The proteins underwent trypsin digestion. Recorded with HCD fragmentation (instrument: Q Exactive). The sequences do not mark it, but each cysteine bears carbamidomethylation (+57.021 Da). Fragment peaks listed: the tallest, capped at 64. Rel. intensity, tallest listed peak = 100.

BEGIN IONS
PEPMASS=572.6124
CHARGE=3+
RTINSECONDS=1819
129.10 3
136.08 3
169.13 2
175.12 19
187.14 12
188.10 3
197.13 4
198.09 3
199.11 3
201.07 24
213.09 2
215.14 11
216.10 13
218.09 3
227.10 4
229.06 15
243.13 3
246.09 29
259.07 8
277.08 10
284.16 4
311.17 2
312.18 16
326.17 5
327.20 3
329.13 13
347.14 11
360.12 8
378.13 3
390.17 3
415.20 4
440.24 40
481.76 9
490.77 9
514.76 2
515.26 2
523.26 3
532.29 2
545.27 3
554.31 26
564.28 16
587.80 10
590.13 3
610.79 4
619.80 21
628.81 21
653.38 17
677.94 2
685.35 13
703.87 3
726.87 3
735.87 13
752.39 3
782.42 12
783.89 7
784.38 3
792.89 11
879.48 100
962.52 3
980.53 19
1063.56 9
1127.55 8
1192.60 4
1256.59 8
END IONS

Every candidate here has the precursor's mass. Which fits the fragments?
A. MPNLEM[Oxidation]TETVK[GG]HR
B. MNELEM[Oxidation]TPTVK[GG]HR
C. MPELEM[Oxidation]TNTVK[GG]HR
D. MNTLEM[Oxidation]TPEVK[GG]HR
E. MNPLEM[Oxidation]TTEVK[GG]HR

D
Match counts for b and y ions: 6 for A, 8 for B, 6 for C, 19 for D and 9 for E.

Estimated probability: 0.99
Peak assignments:
175.12	y1
187.14	int. TL-CO
188.10	int. NT-CO
197.13	int. TL-H2O
198.09	int. NT-H2O
199.11	int. TP
215.14	int. TL
216.10	int. NT
218.09	a2
227.10	int. PE
229.06	b2-NH3
243.13	int. LE
246.09	b2
259.07	int. EM[Oxidation]-H2O
277.08	int. EM[Oxidation]
312.18	y2
326.17	int. PEV
327.20	y4 2+
329.13	b3-H2O
347.14	b3
360.12	int. EM[Oxidation]T-H2O
378.13	int. EM[Oxidation]T
390.17	int. LEM[Oxidation]
440.24	y6 2+
481.76	y7-H2O 2+
490.77	y7 2+
532.29	y8-CH4SO 2+
554.31	y3
564.28	y8 2+
619.80	y9-H2O 2+
628.81	y9 2+
653.38	y4
685.35	y10 2+
703.87	y11-CH4SO 2+
726.87	y11-H2O 2+
735.87	y11 2+
782.42	y5
783.89	y12-H2O 2+
784.38	y12-NH3 2+
792.89	y12 2+
879.48	y6
962.52	y7-H2O
980.53	y7
1063.56	y8-CH4SO
1127.55	y8
1256.59	y9